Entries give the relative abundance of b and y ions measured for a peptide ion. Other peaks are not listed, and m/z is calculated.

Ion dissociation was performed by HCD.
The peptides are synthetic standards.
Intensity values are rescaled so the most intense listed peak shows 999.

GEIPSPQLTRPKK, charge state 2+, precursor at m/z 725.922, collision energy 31
(147.1128,70) y1
(187.0713,220) b2
(300.1554,130) b3
(372.2605,40) y3
(397.2082,30) b4
(484.3060,589) y8 2+
(527.8220,130) y9 2+
(576.3484,999) y10 2+
(629.4093,60) y5
(632.8904,190) y11 2+
(709.3515,20) b7
(742.4934,80) y6
(870.5519,30) y7
(967.6047,320) y8
(1054.6367,120) y9
(1079.5844,40) b10
(1151.6896,659) y10
(1304.7321,20) b12

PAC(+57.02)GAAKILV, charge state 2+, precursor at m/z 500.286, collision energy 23
(118.0863,270) y1
(169.0972,420) b2
(231.1703,539) y2
(329.1278,250) b3
(344.2544,60) y3
(385.2049,430) b8 2+
(416.2415,150) y8 2+
(441.7469,999) b9 2+
(451.7600,50) y9 2+
(457.1864,160) b5
(528.2235,290) b6
(543.3865,90) y5
(656.3185,310) b7
(671.4450,190) y7
(769.4025,549) b8
(831.4757,509) y8
(882.4866,260) b9
(902.5128,250) y9

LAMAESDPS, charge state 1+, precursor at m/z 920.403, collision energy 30
(185.1284,480) b2
(203.1026,879) y2
(316.1689,999) b3
(318.1296,120) y3
(387.2061,559) b4
(516.2487,230) b5
(603.2807,80) b6
(605.2413,50) y6
(718.3076,160) b7

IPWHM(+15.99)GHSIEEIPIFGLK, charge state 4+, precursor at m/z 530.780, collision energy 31
(147.1128,150) y1
(211.1441,190) b2
(260.1969,50) y2
(317.2183,140) y3
(337.7154,659) y6 2+
(397.2234,10) b3
(438.2027,40) b7 2+
(445.2047,10) b11 3+
(464.2867,539) y4
(481.7187,130) b8 2+
(515.2502,10) b13 3+
(534.2823,10) b4
(538.2607,70) b9 2+
(577.3708,210) y5
(602.7820,430) b10 2+
(667.3033,999) b11 2+
(674.4236,999) y6
(723.8453,80) b12 2+
(875.3981,30) b7
(1075.5142,10) b9
(1333.5994,10) b11

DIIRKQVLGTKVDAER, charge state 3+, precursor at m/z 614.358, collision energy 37
(175.1190,869) y1
(229.1183,230) b2
(304.1616,60) y2
(359.1981,160) y6 2+
(375.1987,879) y3
(377.7321,210) b6 2+
(409.7220,60) y7 2+
(427.2664,110) b7 2+
(438.2327,150) y8 2+
(483.8084,60) b8 2+
(490.2256,629) y4
(494.7747,110) y9 2+
(498.3035,140) b4
(512.3191,50) b9 2+
(589.2940,999) y5
(626.3984,270) b5
(626.8904,130) b11 2+
(676.4246,60) b12 2+
(717.3890,410) y6
(733.9381,60) b13 2+
(750.4363,40) y13 2+
(754.4570,270) b6
(806.9783,160) y14 2+
(818.4366,190) y7
(833.9780,30) b15 2+
(853.5254,180) b7
(875.4581,959) y8
(966.6095,130) b8
(988.5422,270) y9
(1023.6309,110) b9
(1087.6106,40) y10
(1124.6786,50) b10

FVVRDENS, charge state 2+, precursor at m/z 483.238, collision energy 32
(106.0499,130) y1
(220.0928,20) y2
(247.1441,160) b2
(360.1696,10) y6 2+
(373.6952,10) b6 2+
(502.3136,20) b4
(617.3406,60) b5
(620.2634,110) y5
(719.3318,999) y6
(746.3832,210) b6
(818.4003,230) y7
(860.4261,150) b7

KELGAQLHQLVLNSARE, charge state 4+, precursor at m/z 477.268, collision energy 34
(148.0604,60) y1
(231.6190,20) y4 2+
(258.1448,30) b2
(288.6404,10) y5 2+
(304.1616,60) y2
(371.2289,30) b3
(375.1987,160) y3
(428.2504,40) b4
(439.2481,160) b8 2+
(462.2307,400) y4
(499.2875,40) b5
(503.2774,999) b9 2+
(559.8195,649) b10 2+
(576.2736,589) y5
(609.3537,210) b11 2+
(627.3461,20) b6
(665.8957,20) b12 2+
(689.3577,160) y6
(740.4301,40) b7
(877.4890,90) b8
(1005.5476,10) b9

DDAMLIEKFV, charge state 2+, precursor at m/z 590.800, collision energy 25
(118.0863,270) y1
(231.0612,320) b2
(265.1547,390) y2
(302.0983,999) b3
(374.7338,20) y6 2+
(393.2496,260) y3
(433.1388,519) b4
(440.2541,60) y7 2+
(458.7259,170) b8 2+
(475.7726,50) y8 2+
(522.2922,460) y4
(532.2601,30) b9 2+
(546.2228,529) b5
(635.3763,749) y5
(659.3069,300) b6
(748.4603,709) y6
(788.3495,220) b7
(879.5009,240) y7
(916.4445,160) b8
(950.5380,100) y8
(1063.5128,320) b9

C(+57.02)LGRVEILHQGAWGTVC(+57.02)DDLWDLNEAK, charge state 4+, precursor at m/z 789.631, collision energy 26
(147.1128,61) y1
(218.1499,51) y2
(274.1220,20) b2
(347.1925,20) y3
(438.2165,20) y7 2+
(461.2354,61) y4
(494.7585,20) y8 2+
(574.3195,61) y5
(632.3350,20) b11 2+
(667.8535,61) b12 2+
(689.3464,224) y6
(689.8008,20) y11 2+
(760.8932,51) b13 2+
(789.4039,999) b14 2+
(823.0597,20) b21 3+
(828.4396,20) b7
(839.9277,153) b15 2+
(875.4258,326) y7
(889.4620,163) b16 2+
(941.5237,20) b8
(969.4773,20) b17 2+
(988.5098,31) y8
(1026.9907,20) b18 2+
(1078.5826,41) b9
(1084.5043,214) b19 2+
(1103.5367,41) y9
(1141.0463,92) b20 2+
(1206.6412,10) b10
(1218.5637,61) y10
(1291.5994,20) b22 2+
(1334.6997,10) b12
(1378.5944,61) y11

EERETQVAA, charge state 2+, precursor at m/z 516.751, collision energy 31
(161.0921,360) y2
(259.0925,30) b2
(387.1748,160) b6 2+
(645.2839,90) b5
(773.3424,999) b6
(872.4108,470) b7
(943.4479,40) b8